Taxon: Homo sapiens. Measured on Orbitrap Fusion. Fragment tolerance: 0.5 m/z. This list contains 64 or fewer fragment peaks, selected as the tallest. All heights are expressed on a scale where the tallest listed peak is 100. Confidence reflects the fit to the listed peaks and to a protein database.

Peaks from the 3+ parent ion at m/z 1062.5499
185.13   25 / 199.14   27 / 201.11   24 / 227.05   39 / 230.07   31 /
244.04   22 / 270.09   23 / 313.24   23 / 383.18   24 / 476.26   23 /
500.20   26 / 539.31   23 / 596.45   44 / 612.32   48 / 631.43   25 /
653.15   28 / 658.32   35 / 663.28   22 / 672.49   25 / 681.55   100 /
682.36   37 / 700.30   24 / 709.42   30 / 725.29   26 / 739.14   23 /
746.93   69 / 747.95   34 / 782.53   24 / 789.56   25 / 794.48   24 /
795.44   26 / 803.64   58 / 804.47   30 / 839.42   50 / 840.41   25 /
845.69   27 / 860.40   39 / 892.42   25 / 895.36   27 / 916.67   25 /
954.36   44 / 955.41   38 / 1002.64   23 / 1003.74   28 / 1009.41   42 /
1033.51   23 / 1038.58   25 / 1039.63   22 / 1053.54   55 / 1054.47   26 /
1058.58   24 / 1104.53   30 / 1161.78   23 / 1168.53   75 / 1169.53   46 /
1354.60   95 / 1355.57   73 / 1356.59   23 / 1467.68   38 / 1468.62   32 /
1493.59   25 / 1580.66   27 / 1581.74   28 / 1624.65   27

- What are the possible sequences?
  NK[+8.0142]DHGMLSAAASLGMILLWDVDGGLTQIDK[+8.0142] (confidence 99%)

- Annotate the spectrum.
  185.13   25 none / 199.14   27 none / 201.11   24 none / 227.05   39 none / 230.07   31 none /
244.04   22 none / 270.09   23 y2 / 313.24   23 none / 383.18   24 y3 / 476.26   23 none /
500.20   26 none / 539.31   23 none / 596.45   44 b12^2+ / 612.32   48 y5 / 631.43   25 none /
653.15   28 none / 658.32   35 none / 663.28   22 a6 / 672.49   25 none / 681.55   100 b14^2+ /
682.36   37 none / 700.30   24 none / 709.42   30 none / 725.29   26 y6 / 739.14   23 none /
746.93   69 b15^2+ / 747.95   34 none / 782.53   24 y7 / 789.56   25 none / 794.48   24 b16-H2O^2+ /
795.44   26 none / 803.64   58 b16^2+ / 804.47   30 none / 839.42   50 y8 / 840.41   25 y8 iso1 /
845.69   27 none / 860.40   39 b17^2+ / 892.42   25 b26^3+ / 895.36   27 none / 916.67   25 b18^2+ /
954.36   44 y9 / 955.41   38 none / 1002.64   23 none / 1003.74   28 none / 1009.41   42 b19^2+ /
1033.51   23 b10 / 1038.58   25 none / 1039.63   22 none / 1053.54   55 y10 / 1054.47   26 y10 iso1 /
1058.58   24 none / 1104.53   30 b11 / 1161.78   23 none / 1168.53   75 y11 / 1169.53   46 y11 iso1 /
1354.60   95 y12 / 1355.57   73 y12 iso1 / 1356.59   23 none / 1467.68   38 y13 / 1468.62   32 y13 iso1 /
1493.59   25 none / 1580.66   27 y14 / 1581.74   28 y14 iso1 / 1624.65   27 none